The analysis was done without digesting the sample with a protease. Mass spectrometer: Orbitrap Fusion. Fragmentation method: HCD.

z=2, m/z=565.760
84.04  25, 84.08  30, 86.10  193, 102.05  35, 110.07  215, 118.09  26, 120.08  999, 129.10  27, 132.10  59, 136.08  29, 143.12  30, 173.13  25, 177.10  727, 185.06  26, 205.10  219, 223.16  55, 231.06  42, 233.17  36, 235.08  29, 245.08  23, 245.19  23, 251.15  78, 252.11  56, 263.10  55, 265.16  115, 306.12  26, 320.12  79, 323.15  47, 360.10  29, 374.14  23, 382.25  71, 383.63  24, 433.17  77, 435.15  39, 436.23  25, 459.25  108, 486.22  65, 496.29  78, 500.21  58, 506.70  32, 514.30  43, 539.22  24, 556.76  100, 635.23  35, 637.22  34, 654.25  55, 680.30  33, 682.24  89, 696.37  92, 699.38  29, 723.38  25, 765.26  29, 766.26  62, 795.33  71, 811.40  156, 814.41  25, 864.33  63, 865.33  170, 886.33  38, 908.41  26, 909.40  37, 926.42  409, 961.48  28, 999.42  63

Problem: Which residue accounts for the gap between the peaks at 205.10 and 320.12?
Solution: That is a gap of 115.02, so it matches aspartate (D) (residue mass 115.03).

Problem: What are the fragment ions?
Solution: 132.10 y1 +L | 245.19 y2 +L | 382.25 y3 +H | 496.29 y4 +N | 696.37 y6 +EA | 811.40 y7 +D | 926.42 y8 +D | 205.10 b2 +GF | 320.12 b3 +D | 435.15 b4 +D | 635.23 b6 +EA | 886.33 b8 +NH | 999.42 b9 +L | 500.21 b9++ | 908.41 y8-H2O | 909.40 y8-NH3 | 177.10 a2 | 556.76 precursor-H2O++ | 223.16 internal-HL-CO | 231.06 internal-DD | 245.08 internal-DE | 251.15 internal-HL | 252.11 internal-NH | 263.10 internal-FD | 323.15 internal-ANH | 360.10 internal-DDE | 436.23 internal-ANHL | 84.04 immonium E-H2O | 86.10 immonium L/I | 102.05 immonium E | 110.07 immonium H | 120.08 immonium F

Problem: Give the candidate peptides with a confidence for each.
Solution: GFDDEANHLL [confident]
Further peaks fit a co-eluting peptide: GIFDGQPERI, 2+, precursor 566.29. Ions: 514.30 y4 | 699.38 y6 | 814.41 y7 | 961.48 y8